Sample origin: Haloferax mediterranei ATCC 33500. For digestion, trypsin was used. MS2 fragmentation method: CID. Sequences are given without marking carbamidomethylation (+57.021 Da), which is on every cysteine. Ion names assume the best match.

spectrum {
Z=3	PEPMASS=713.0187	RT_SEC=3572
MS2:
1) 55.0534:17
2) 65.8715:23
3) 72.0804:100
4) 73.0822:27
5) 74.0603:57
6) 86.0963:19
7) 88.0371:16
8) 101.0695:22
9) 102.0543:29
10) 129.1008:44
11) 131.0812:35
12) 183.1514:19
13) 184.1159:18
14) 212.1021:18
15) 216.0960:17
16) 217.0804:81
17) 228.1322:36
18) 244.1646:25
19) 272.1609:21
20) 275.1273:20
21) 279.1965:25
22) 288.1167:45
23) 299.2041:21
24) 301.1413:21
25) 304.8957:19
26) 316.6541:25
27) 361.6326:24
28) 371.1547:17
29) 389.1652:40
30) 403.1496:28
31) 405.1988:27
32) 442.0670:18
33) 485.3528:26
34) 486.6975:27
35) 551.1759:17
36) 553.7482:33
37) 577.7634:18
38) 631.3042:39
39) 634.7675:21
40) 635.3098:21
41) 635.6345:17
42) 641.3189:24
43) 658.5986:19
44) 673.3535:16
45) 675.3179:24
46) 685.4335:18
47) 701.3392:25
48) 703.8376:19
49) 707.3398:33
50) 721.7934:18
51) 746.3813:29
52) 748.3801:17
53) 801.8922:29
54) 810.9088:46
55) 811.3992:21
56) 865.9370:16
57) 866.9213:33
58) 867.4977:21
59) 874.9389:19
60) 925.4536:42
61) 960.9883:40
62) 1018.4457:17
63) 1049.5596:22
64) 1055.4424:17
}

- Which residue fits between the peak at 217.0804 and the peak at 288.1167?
  They sit 71.0363 apart, and that matches alanine (A) (residue mass 71.0371).

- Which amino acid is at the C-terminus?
  K, lysine.

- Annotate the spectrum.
  74.06: y1++, 244.16: y2, 485.35: y4, 685.43: y6, 746.38: y13++, 810.91: y14++, 874.94: y15++, 925.45: y16++, 960.99: y17++, 217.08: b2, 288.12: b3, 389.17: b4, 129.10: y1-H2O, 673.35: y12-H2O++, 801.89: y14-H2O++, 865.94: y15-H2O++, 371.15: b4-H2O, 707.34: parent-NH3+++, 72.08: V immonium, 86.10: L/I immonium, 101.07: Q immonium, 102.05: E immonium

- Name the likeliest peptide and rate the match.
  TDATQEQTDVESFEALKPK 99%